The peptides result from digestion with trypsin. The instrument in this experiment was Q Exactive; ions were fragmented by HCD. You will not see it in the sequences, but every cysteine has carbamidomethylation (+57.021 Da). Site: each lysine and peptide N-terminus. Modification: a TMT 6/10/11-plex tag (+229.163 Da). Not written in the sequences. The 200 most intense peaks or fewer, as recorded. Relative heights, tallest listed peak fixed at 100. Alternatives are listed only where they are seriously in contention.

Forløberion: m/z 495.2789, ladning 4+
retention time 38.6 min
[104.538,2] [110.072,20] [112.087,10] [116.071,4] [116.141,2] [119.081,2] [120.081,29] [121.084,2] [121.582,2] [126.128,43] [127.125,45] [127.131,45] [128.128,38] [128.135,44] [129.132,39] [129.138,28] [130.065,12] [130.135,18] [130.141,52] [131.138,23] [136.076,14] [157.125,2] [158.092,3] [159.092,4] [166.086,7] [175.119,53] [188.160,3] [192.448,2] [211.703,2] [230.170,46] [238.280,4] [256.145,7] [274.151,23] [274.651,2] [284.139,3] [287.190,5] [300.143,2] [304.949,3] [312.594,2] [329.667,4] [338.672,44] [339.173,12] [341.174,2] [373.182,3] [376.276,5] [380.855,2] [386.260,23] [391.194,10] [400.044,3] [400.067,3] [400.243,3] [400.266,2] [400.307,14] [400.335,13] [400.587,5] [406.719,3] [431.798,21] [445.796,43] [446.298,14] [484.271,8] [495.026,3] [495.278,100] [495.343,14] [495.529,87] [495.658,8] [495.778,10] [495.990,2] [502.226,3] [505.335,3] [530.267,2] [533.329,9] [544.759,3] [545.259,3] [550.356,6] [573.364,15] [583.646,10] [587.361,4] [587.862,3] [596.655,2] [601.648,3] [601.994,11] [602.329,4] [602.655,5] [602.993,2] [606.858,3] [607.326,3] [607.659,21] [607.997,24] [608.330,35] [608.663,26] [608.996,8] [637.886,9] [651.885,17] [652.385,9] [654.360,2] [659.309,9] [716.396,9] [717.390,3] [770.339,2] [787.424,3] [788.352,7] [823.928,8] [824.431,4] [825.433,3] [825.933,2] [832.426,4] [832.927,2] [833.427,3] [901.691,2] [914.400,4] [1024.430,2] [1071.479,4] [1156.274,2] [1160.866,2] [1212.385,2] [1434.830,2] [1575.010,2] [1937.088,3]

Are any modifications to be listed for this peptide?
No modification to report.

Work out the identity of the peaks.
112.087: immonium R-NH3, 120.081: immonium F, 121.084: immonium F M+1, 126.128: reporter ion, 127.125: reporter ion, 127.131: reporter ion, 128.128: reporter ion, 128.135: reporter ion, 129.132: reporter ion, 129.138: reporter ion, 130.135: reporter ion, 130.141: reporter ion, 131.138: reporter ion, 158.092: y1-NH3, 159.092: immonium W, 175.119: y1, 230.170: whole tag, 256.145: internal-PW-CO, 274.151: y4++, 274.651: y4++ M+1, 284.139: internal-PW, 287.190: b1, 329.667: y5-H2O++, 338.672: y5++, 339.173: y5++ M+1, 373.182: y3-H2O, 386.260: b2, 391.194: y3, 445.796: b4++, 446.298: b4++ M+1, 495.278: prec++++, 495.529: prec++++ M+1, 495.778: prec++++ M+2, 502.226: internal-ERTD, 505.335: a3, 530.267: y4-NH3, 533.329: b3, 544.759: y8++, 545.259: y8++ M+1, 587.361: b6++, 587.862: b6++ M+1, 601.994: b11+++, 602.329: b11+++ M+1, 651.885: b7++, 652.385: b7++ M+1, 659.309: y5-NH3, 788.352: y6-NH3, 1071.479: y8-NH3

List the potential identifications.
- GVFKPWEERTDR (confidence 99%)

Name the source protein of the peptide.
PITH domain-containing protein 1 (Pithd1, A0A8I6AJ04), residues 96 to 107; number of other genes with the same peptide: 1.